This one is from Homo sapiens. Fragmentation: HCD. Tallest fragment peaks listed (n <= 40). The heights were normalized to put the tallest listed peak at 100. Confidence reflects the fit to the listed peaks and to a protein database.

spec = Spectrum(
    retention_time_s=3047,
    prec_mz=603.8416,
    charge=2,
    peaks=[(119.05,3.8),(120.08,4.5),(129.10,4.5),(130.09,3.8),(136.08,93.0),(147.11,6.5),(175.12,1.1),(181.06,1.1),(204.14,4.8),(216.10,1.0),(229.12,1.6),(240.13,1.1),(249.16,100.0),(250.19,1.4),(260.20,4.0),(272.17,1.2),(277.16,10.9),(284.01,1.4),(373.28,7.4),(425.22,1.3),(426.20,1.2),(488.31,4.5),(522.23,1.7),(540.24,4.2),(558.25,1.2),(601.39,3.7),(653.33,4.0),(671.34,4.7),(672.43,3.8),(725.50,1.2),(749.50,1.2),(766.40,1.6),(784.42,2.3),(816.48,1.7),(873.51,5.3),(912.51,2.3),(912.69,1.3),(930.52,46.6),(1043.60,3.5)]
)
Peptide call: YLGGGSALDLLK [confident]
Monoisotopic mass: 1205.6656 Da | Share of listed intensity explained: 87% | Protein's organism: Homo sapiens | Order taken from the database: G5-S6
Interpreted peaks:
* 249.16 = a2
* 136.08 = imm(Y)
* 930.52 = y10
* 277.16 = b2
* 373.28 = y3
* 147.11 = y1
* 873.51 = y9
* 488.31 = y4
* 129.10 = y1-H2O
* 260.20 = y2
* 130.09 = y1-NH3
* 672.43 = y6
* 601.39 = y5
* 1043.60 = y11
* 912.51 = y10-H2O
* 816.48 = y8
* 229.12 = internal LD
* 216.10 = internal GSA